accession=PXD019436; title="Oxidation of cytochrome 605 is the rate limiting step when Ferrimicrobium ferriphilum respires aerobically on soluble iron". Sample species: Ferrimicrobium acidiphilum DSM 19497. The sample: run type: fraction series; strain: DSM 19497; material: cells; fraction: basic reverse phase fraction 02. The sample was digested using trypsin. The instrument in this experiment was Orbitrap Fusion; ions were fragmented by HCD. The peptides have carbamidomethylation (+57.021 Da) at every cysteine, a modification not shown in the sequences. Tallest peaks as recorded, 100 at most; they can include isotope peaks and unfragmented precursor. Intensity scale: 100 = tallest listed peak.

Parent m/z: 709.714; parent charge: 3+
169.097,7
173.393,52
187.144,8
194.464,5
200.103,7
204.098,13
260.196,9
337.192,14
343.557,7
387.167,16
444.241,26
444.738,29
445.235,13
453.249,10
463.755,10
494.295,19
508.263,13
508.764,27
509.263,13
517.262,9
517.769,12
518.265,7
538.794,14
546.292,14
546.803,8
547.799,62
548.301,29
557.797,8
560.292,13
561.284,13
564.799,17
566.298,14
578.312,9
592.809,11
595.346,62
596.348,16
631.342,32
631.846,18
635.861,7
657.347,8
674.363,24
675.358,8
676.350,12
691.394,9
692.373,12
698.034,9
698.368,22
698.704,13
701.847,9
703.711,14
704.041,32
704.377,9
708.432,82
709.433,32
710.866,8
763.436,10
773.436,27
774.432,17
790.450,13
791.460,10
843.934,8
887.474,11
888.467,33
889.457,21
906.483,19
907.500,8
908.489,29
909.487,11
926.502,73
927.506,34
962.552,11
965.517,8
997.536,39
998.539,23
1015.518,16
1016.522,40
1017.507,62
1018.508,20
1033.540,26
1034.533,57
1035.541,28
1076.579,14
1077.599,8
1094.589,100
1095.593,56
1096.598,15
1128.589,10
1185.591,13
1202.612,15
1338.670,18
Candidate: QALQHLVDQPAW[Dioxidation]ITSFLK
Posterior probability: 0.90
PTMs: dioxidation on W12 | Explained intensity: 60% | Bond coverage: 12 of 17 | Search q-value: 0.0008 | Protein: Periplasmic oligopeptide-binding protein (oppA, A0A0D8FXN5) | Protein positions: 373-390
Peak assignments:
260.196 y2 +LK
494.295 y4 +SF
595.346 y5 +T
926.502 y7 +W[Dioxidation]I
463.755 y7++
997.536 y8 +A
1094.589 y9 +P
547.799 y9++
843.934 y14++
200.103 b2 +QA
578.312 b5 +LQH
691.394 b6 +L
790.450 b7 +V
453.249 b8++ +D
1033.540 b9 +Q
908.489 y7-H2O
1076.579 y9-H2O
538.794 y9-H2O++
560.292 b5-H2O
561.284 b5-NH3
674.363 b6-NH3
337.192 b6-H2O++
773.436 b7-NH3
887.474 b8-H2O
888.467 b8-NH3
444.241 b8-H2O++
444.738 b8-NH3++
1015.518 b9-H2O
1016.522 b9-NH3
508.263 b9-H2O++
508.764 b9-NH3++
592.809 b11-NH3++
701.847 b12-NH3++
703.711 parent-H2O+++
704.041 parent-NH3+++
169.097 int(PA)
387.167 int(PAW[Dioxidation])
445.235 b8-NH3++ isotope
509.263 b9-NH3++ isotope
548.301 y9++ isotope
596.348 y5 isotope
704.377 parent-NH3+++ isotope
774.432 b7-NH3 isotope
791.460 b7 isotope
909.487 y7-H2O isotope
927.506 y7 isotope
998.539 y8 isotope
1095.593 y9 isotope
1096.598 y9 2nd isotope